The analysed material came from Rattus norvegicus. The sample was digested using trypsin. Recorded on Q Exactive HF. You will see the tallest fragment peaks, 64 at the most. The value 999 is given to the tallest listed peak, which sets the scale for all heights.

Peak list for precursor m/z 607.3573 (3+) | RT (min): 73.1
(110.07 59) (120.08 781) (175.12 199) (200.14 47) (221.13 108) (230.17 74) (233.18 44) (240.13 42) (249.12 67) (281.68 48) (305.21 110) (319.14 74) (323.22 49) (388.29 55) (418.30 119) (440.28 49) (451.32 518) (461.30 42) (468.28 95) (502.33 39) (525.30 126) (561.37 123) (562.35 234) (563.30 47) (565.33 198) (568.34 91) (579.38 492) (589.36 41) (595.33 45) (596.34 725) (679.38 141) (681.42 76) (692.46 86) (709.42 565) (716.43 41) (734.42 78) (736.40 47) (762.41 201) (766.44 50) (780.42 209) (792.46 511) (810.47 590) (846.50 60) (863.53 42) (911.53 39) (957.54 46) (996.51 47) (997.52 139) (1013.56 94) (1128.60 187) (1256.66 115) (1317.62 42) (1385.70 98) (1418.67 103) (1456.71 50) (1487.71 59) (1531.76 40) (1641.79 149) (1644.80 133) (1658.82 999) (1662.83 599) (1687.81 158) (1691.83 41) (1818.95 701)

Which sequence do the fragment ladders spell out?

Precursor: m/z 607.3573; charge: 3+; neutral mass: 1819.050 Da.

The y series is read from the C-terminus and starts from water plus a proton (19.018):
y1 451.32: +432.30 = K(+304.21)
y2 579.38: +128.06 = Q
y3 692.46: +113.08 = L/I
y5 863.53: +171.07 = a gap consistent with G + N
Final y -> MH+: 956.53 = unidentified residues

Start at 1.007 (a proton) and follow the b series from the N-terminus:
b1 468.28: +467.27 = Y with the terminal +304.21
b2 525.30: +57.02 = G
b3 596.34: +71.04 = A
b4 709.42: +113.08 = L/I
b5 810.47: +101.05 = T
b6 957.54: +147.07 = F
b8 1128.60: +171.06 = a gap consistent with G + N
(MH+ - H2O) less the final b ion: 673.45 = unidentified residues

The steps fix [+304.2071]-YGALTF[171.06 Da]LQK[+304.2071], where a mass stands for residues that they leave open. L stands for leucine or isoleucine, which have the same mass.

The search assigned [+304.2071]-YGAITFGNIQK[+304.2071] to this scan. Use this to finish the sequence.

171.06: GN, 171.064 by calculation
The peptide's calculated mass is 1819.049 Da.

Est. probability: 0.99
Marked peaks: 451.32 [y1], 579.38 [y2], 692.46 [y3], 863.53 [y5], 468.28 [b1], 525.30 [b2], 596.34 [b3], 709.42 [b4], 810.47 [b5], 957.54 [b6], 1128.60 [b8], 561.37 [y2-H2O], 562.35 [y2-NH3], 281.68 [y2-NH3++], 846.50 [y5-NH3], 792.46 [b5-H2O], 440.28 [a1], 568.34 [a3], 681.42 [a4], 221.13 [int TF-CO], 249.12 [int TF], 319.14 [int FGN], 120.08 [Imm-F], 305.21 [tag ion]